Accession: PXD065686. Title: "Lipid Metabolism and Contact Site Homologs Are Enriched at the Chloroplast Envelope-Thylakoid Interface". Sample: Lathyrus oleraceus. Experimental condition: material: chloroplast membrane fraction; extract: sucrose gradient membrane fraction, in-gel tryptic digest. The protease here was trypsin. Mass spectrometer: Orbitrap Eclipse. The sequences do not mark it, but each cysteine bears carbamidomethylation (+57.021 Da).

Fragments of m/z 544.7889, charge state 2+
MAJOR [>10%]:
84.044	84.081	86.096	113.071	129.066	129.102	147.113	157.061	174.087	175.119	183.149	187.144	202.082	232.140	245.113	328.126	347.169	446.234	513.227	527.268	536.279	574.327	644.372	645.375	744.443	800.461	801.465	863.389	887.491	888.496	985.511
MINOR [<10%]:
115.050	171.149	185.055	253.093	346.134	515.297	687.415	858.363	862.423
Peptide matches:
  NSSGVVVVDGR (99%)
Modified residues: none
Chemical formula: C44H77N15O17
Mass error: +1.0 ppm
Matched intensity: 37%
Bonds covered: 8 of 10
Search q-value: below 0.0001
Protein's organism: Pisum sativum
Order taken from the database: N1-S2
Matched peaks: 174.087 a2, 175.119 y1, 185.055 b2-NH3, 202.082 b2, 232.140 y2, 328.126 b4-H2O, 346.134 b4, 347.169 y3, 446.234 y4, 536.279 p-NH3++, 644.372 y6, 800.461 y8, 887.491 y9